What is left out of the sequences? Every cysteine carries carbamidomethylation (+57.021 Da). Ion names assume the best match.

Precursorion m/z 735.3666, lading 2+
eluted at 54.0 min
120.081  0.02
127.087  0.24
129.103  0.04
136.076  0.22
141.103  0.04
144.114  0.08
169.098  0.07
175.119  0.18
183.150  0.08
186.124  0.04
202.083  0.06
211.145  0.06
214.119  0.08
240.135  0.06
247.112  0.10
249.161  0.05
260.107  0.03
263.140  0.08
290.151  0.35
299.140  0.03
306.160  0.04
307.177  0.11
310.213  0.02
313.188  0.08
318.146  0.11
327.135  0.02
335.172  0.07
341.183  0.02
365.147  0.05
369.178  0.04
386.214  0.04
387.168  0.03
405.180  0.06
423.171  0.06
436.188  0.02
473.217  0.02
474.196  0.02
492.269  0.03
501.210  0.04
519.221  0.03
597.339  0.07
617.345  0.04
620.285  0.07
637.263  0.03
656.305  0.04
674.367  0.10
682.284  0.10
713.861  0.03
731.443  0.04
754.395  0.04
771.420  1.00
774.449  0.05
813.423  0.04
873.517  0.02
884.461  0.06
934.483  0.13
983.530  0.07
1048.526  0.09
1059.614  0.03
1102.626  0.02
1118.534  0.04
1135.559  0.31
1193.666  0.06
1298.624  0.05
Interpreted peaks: 175.119 y1 +R | 306.160 y2 +M | 617.345 y5 +PTL | 674.367 y6 +G | 771.420 y7 +P | 386.214 y7++ | 934.483 y8 +Y | 1048.526 y9 +N | 1135.559 y10 +S | 1298.624 y11 +Y | 335.172 b2 +K[Carbamyl]Y | 754.395 y7-NH3 | 1118.534 y10-NH3 | 318.146 b2-NH3 | 405.180 b3-NH3 | 519.221 b4-NH3 | 682.284 b5-NH3 | 144.114 a1 | 307.177 a2 | 202.083 internal SN | 365.147 internal YSN | 136.076 immonium Y
Best match: K[Carbamyl]YSNYPGPTLMR
Confidence: 0.80
Could also be: [Carbamyl]-KYSNYPGPTLMR, 0.05
These differ only in where the modification sits.
Protein: Uncharacterized iron-sulfur protein MMP1067 (MMP1067, Q6LYC4)
Species: Methanococcus maripaludis

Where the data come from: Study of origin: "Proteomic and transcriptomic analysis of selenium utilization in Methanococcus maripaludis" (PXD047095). Source species: Methanococcus maripaludis. The study asks which genes and proteins of the methanogenic archaeon Methanococcus maripaludis respond to selenium supply. Five replicate cultures grown with selenite (culture 0) were serially passaged eight times in selenium-free medium (cultures 1 to 8), and the proteome and transcriptome of selenium-adequate and selenium-depleted cells were compared. Selenium sources and putative transporter mutants were further tested with a reporter strain. Sample conditions: strain: JJ (DSM 2067); genome: CP026606; material: cells; medium: McSe medium. Enzyme used for proteolysis: trypsin. The spectra come from Q Exactive, and fragmentation was by HCD.